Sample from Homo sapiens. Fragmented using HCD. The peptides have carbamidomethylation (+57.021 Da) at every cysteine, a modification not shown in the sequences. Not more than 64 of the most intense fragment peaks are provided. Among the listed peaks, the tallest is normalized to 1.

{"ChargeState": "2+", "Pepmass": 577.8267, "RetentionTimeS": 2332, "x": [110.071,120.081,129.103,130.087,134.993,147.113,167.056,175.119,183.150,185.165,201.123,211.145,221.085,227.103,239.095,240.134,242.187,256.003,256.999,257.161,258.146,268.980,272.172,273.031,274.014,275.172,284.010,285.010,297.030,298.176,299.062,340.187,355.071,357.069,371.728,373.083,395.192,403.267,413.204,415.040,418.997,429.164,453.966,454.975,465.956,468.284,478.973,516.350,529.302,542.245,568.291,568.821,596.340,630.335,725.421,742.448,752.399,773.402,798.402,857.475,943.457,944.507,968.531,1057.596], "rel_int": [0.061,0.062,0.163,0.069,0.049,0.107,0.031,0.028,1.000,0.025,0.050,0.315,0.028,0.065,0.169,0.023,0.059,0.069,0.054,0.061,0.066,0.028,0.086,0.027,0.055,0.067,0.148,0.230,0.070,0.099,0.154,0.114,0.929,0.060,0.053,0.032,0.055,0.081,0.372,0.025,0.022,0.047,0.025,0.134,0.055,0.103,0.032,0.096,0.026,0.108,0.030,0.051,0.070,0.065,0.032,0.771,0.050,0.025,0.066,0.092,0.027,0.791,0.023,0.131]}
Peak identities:
y1 +K: 147.11
y2 +Q: 275.17
y3 +K: 403.27
y4 +L: 516.35
y6 +PE: 742.45
y6²⁺: 371.73
y7 +D: 857.48
y8 +S: 944.51
y9 +I: 1057.60
y9²⁺: 529.30
b2 +PI: 211.15
b3 +S: 298.18
b4 +D: 413.20
y1-H2O: 129.10
y1-NH3: 130.09
y2-H2O: 257.16
y2-NH3: 258.15
y6-NH3: 725.42
b4-H2O: 395.19
a2: 183.15
prec-H2O²⁺: 568.82
internal IS: 201.12
internal PE: 227.10
internal LK: 242.19
internal PEL: 340.19
internal SDPE: 429.16
internal PELK: 468.28
internal PELKQ: 596.34
Shortlist:
- PISDPELKQK (99%)
Chemical formula: C51H87N13O17 | Calculated monoisotopic mass: 1153.6343 Da | Share of listed intensity explained: 62% | Protein match: Serine/threonine-protein phosphatase 4 regulatory subunit 3A (PPP4R3A, Q6IN85) | Location: 251-260 | Organism: Homo sapiens | Measured neutral mass: 1153.639 Da | Residues the ladder does not order: P5-E6